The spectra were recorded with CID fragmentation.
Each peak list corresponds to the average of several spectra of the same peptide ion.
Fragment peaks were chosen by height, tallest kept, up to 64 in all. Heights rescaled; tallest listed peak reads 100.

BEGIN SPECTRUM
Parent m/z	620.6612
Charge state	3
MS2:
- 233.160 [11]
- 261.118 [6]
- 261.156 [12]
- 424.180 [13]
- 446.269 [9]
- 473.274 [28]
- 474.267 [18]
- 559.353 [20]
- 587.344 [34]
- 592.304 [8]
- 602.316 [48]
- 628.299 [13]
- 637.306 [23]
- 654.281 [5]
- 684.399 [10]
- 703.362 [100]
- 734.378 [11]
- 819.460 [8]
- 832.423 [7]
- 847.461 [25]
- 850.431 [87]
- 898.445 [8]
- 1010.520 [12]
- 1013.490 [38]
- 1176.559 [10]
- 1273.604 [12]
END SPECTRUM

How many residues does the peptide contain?
16 residues in total.

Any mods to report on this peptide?
Modifications to report: none.

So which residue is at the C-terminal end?
Arginine [R].

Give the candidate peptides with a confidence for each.
IFVGGLPYYFTEAQVR [99%]

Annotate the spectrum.
a_2 233.160
int(PY) 261.118
b_2 261.156
int(PYY) 424.180
a_5 446.269
y_4 473.274
b_5 474.267
a_6 559.353
b_6 587.344
y_5 602.316
y_10-H2O++ 628.299
y_10++ 637.306
b_7 684.399
y_6 703.362
a_8 819.460
y_7-H2O 832.423
b_8 847.461
y_7 850.431
b_9 1010.520
y_8 1013.490
y_9 1176.559
y_10 1273.604

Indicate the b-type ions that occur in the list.
b2, b5, b6, b7, b8 and b9.

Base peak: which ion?
The signal at m/z 703.362 corresponds to y_6, namely the last 6 residues (TEAQVR), charge 1+.